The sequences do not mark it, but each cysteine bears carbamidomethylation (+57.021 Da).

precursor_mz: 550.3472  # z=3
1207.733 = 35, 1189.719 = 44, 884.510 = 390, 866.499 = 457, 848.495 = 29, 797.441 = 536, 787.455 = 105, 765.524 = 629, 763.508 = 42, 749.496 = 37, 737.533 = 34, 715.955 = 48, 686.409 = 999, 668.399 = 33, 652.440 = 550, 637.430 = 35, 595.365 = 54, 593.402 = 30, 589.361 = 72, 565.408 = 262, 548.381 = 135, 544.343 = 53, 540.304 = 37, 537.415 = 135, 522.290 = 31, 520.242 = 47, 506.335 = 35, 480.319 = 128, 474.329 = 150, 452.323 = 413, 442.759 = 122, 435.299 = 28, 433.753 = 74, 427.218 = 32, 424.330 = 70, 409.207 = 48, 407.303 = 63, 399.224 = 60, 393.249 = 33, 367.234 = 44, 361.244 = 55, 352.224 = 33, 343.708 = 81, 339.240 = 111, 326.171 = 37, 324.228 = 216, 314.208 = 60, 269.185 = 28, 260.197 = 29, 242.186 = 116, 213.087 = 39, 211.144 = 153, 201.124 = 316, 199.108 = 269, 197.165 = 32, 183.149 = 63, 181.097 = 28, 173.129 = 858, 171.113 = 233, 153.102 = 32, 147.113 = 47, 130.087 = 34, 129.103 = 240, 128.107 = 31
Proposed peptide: SILKPLLPTPDLTLK (confidence 99%)
Molecular formula: C78H137N17O21 | Error: +1.4 ppm | Backbone bonds with an ion: 12 of 14 | Protein's organism: Homo sapiens | Order not fixed by the main ion series: S1-I2, P5-L6
Annotation:
129.103	y1-H2O+
130.087	y1-NH3+
147.113	y1+
171.113	int. PT-CO
173.129	a2+
181.097	int. PT-H2O
183.149	int. PL-CO
199.108	int. PT
201.124	b2+
211.144	int. PL
213.087	int. PD
242.186	y2-H2O+
260.197	y2+
314.208	b3+
324.228	int. PLL
326.171	int. PDL
339.240	int. LKP
343.708	y6++
361.244	y3+
427.218	int. TPDL
433.753	y8-H2O++
442.759	y8++
452.323	int. ILKP
474.329	y4+
540.304	int. PDLTL
544.343	parent-H2O+++
589.361	y5+
595.365	y11-H2O++
652.440	b6+
668.399	y6-H2O+
686.409	y6+
715.955	y13-H2O++
737.533	a7+
765.524	b7+
787.455	y7+
866.499	y8-H2O+
884.510	y8+
1189.719	y11-H2O+
1207.733	y11+

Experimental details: The sample comes from Homo sapiens. Peptide fragmentation: HCD.